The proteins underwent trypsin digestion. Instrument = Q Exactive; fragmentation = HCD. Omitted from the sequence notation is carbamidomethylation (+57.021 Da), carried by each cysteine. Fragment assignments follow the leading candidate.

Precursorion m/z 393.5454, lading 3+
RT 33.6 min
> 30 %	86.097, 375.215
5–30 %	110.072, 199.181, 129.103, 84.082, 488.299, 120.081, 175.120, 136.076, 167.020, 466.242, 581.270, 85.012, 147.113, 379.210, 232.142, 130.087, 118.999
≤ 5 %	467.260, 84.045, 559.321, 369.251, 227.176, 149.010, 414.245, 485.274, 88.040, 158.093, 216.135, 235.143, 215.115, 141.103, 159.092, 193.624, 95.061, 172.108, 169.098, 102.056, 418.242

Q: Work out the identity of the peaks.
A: y1 = 175.120 | y2 = 232.142 | y3 = 379.210 | y4 = 466.242 | y5 = 581.270 | b2 = 216.135 | b3++ = 159.092 | b5 = 485.274 | y1-NH3 = 158.093 | y2-NH3 = 215.115 | b5-H2O = 467.260 | PA-CO internal = 141.103 | PA internal = 169.098 | Imm-K-NH3 = 84.082 | Imm-L/I = 86.097 | Imm-D = 88.040 | Imm-F = 120.081

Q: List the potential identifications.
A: SKTPALDSFGR - 99%

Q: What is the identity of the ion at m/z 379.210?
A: m/z 379.210 is labelled y3, which refers to the last 3 residues (FGR), charge 1+.